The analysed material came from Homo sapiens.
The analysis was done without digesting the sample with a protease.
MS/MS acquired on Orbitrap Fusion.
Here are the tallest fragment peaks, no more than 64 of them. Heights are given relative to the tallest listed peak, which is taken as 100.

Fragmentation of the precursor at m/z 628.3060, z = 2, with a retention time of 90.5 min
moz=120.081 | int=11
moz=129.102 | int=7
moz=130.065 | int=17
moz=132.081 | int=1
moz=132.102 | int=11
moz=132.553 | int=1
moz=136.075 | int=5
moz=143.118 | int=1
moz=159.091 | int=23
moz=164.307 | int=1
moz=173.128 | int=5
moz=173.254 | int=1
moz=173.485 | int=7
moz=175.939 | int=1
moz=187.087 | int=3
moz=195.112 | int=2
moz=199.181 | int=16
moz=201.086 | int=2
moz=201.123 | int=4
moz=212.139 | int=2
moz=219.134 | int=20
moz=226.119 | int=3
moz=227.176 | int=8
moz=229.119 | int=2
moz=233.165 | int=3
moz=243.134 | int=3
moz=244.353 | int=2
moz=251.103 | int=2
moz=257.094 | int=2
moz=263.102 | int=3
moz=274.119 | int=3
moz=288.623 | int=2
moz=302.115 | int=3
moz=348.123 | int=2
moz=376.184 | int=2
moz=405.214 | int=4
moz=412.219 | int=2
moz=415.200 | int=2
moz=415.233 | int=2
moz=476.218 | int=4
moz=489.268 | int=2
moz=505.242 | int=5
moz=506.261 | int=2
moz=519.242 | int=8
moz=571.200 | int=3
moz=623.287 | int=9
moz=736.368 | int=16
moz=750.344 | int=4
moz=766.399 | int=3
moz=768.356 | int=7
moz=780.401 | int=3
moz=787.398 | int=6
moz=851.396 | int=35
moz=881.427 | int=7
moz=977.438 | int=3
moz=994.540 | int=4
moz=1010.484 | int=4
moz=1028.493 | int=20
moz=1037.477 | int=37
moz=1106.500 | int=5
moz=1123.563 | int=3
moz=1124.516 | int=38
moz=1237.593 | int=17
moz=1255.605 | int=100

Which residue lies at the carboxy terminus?
Leucine or isoleucine (L/I).

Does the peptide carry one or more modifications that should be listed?
Yes, record oxidation on M2.

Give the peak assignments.
mz,ion
120.08,immonium F
132.10,y1
159.09,immonium W
201.09,internal AE
201.12,y2-H2O
212.14,b2-CH4SO
219.13,y2
229.12,internal LD
274.12,internal WS
302.12,internal DW
348.12,internal M[+15.9949]AE
376.18,internal FLD
405.21,y3
412.22,b4-CH4SO
415.20,internal LDW
476.22,b4
519.24,b8²⁺
623.29,b5
736.37,b6
780.40,y6
787.40,b7-CH4SO
851.40,b7
1037.48,b8
1106.50,b9-H2O
1124.52,b9
1255.61,prec

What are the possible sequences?
KM[+15.9949]AEFLDWSL
Certainty: very strong, 99%
Other possibilities: none

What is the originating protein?
Tubulin-specific chaperone D (TBCD, Q9BTW9), residues 224 to 233.

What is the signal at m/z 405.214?
The peak at m/z 405.214 is the ion y3, which here means the last 3 residues (WSL), charge 1+.

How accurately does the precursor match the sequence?
Computed m/z 628.3050, giving +1.6 ppm error.